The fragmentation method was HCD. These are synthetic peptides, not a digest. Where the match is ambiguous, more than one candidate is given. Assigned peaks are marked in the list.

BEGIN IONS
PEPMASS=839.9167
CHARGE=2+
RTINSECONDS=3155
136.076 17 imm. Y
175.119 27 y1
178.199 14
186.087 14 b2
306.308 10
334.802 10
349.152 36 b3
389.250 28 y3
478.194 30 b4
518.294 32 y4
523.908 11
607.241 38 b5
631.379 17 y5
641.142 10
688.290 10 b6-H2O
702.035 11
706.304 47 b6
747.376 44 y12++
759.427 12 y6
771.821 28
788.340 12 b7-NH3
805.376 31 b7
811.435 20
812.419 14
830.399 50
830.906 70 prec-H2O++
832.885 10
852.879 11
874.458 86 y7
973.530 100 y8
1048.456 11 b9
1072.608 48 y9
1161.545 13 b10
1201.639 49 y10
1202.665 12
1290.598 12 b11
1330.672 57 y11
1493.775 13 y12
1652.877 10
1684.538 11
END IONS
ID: NAYEEVVDQLETLR (99%)
Calculated monoisotopic mass: 1677.8210 Da
Error: -1.3 ppm
Intensity explained: 79%
Backbone bonds with an ion: 11 of 13
Precursor neutral mass: 1677.819 Da
Order not shown by the fragments: N1-A2, T12-L13